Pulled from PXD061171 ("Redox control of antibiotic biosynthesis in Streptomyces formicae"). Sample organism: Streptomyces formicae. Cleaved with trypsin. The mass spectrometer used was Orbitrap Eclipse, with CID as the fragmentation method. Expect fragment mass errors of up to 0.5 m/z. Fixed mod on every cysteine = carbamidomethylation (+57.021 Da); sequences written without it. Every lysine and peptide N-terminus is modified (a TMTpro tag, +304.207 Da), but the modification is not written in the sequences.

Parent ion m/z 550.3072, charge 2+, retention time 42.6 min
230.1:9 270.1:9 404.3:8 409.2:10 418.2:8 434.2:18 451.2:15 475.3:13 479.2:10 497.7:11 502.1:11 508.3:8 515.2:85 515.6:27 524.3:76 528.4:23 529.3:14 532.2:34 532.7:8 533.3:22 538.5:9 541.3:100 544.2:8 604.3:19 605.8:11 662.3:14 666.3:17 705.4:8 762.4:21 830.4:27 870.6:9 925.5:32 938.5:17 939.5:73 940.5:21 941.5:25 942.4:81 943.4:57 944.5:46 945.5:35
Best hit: EAVTGYR [tentative, 60%] or EISGAYR [doubtful, 35%]
More than one sequence is compatible with the scan.
Neutral mass: 1098.600 Da
Ions assigned (first sequence): 541.3 is prec-H2O++, 925.5 is b6+, 762.4 is b5+, 604.3 is b3+, 434.2 is b1+, 666.3 is y6+, 479.2 is y4-NH3+, 705.4 is b4+